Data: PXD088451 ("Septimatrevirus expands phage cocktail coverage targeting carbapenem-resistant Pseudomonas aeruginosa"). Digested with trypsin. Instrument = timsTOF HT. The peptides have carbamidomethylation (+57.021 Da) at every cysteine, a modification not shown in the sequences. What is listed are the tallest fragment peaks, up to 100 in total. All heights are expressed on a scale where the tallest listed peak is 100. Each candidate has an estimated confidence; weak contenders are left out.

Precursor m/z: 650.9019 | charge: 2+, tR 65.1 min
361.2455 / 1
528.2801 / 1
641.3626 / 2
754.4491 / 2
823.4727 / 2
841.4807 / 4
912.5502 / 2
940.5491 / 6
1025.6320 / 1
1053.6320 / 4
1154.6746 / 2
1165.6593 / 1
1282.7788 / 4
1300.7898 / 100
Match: LREELISVLTK
P(correct): 99%
Runners-up: nothing close
Mods: none
Chemical formula: C58H105N15O18
Matched intensity: 96%
Backbone bonds with an ion: 7 of 10
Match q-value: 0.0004
Source protein: Phage protein (A0A6M4B7L5)
Residues: 18-28
Observed mass: 1299.789 Da
Order not shown by the fragments: L1-E4
Assigned peaks: precursor (1300.7898), b8 (940.5491), b7 (841.4807), b9 (1053.6320), b10 (1154.6746), b7-H2O (823.4727), a8 (912.5502), b6 (754.4491), b5 (641.3626), y3 (361.2455), a9 (1025.6320), b4 (528.2801)